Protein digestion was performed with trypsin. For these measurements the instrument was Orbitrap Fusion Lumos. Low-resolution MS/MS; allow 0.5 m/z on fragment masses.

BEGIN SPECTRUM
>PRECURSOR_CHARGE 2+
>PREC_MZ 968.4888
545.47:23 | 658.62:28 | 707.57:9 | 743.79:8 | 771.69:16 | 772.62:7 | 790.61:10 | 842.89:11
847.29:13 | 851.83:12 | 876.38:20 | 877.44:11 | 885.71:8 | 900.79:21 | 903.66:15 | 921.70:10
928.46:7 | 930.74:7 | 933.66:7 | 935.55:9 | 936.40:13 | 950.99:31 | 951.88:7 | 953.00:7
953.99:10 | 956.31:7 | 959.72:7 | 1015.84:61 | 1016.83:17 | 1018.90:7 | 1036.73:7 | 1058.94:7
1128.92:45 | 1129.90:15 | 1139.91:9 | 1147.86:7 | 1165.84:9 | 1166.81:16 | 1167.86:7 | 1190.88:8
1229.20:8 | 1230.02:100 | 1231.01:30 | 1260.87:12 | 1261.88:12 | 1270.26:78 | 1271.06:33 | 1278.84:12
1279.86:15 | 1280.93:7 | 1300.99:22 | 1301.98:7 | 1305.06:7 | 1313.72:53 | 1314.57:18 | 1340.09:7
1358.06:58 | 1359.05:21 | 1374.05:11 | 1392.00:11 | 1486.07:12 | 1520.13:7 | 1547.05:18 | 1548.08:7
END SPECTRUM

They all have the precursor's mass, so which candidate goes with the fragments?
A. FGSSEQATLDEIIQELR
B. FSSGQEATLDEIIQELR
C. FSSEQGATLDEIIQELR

C, that is, FSSEQGATLDEIIQELR. Matched ions (b and y): 15 for A, 16 for B and 19 for C.

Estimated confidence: confident
Marked peaks: y10 1230.02, y8 1015.84, y12 1358.06, y9 1128.92, y10 iso1 1231.01, y5 658.62, y4 545.47, y11 1300.99, y7 900.79, y12 iso1 1359.05, y8 iso1 1016.83, y6 771.69, y9 iso1 1129.90, b9-H2O 903.66, y13 1486.07, b12-H2O 1260.87, b12 1278.84, b12-H2O iso1 1261.88, y15 2+ 851.83, y15-H2O 2+ 842.89, b13 1392.00, b9 921.70, b8-H2O 790.61, b11 1165.84, b7 707.57, y13 2+ 743.79, b11-H2O 1147.86, precursor-H2O 2+ 959.72, b14 1520.13, b10 1036.73, y6 iso1 772.62, y11 iso1 1301.98, y12-H2O 1340.09